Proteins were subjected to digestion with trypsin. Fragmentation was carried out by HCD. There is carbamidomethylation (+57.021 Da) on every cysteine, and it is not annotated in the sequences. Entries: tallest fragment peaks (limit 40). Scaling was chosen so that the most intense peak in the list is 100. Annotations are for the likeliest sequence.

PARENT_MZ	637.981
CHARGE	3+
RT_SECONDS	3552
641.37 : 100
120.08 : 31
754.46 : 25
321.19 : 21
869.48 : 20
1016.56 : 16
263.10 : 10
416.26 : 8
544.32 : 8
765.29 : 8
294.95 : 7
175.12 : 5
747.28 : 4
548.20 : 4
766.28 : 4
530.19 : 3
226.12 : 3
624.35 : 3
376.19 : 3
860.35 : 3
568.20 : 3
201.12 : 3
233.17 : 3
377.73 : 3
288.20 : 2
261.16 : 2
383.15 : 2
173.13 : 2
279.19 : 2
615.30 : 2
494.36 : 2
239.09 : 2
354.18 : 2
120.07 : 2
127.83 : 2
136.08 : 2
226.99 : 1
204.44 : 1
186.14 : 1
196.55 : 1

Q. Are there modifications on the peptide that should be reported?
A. Modifications to report: none.

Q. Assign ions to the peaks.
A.
m/z 175.12: y1 +R
m/z 288.20: y2 +I
m/z 416.26: y3 +Q
m/z 544.32: y4 +Q
m/z 641.37: y5 +P
m/z 321.19: y5²⁺
m/z 754.46: y6 +L
m/z 377.73: y6²⁺
m/z 869.48: y7 +D
m/z 1016.56: y8 +F
m/z 624.35: y5-NH3
m/z 548.20: b5-NH3
m/z 765.29: b7-H2O
m/z 766.28: b7-NH3
m/z 173.13: int(SI-CO)
m/z 201.12: int(SI)
m/z 226.12: int(PQ)
m/z 233.17: int(IF-CO)
m/z 261.16: int(IF)
m/z 263.10: int(FD)
m/z 354.18: int(PQQ)
m/z 376.19: int(IFD)
m/z 120.08: imm(F)

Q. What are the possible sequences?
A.
#1 QSFSDMSIFDLPQQIR (99%)

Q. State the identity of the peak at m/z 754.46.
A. The signal at m/z 754.46 is annotated y6: the last 6 residues (LPQQIR), charge 1+.

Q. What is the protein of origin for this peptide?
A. Zinc finger protein 223 (ZNF223, Q9UK11), residues 155 to 170.

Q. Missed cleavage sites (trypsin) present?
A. Zero missed sites.

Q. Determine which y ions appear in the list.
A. y1, y2, y3, y4, y5, y6, y7 and y8.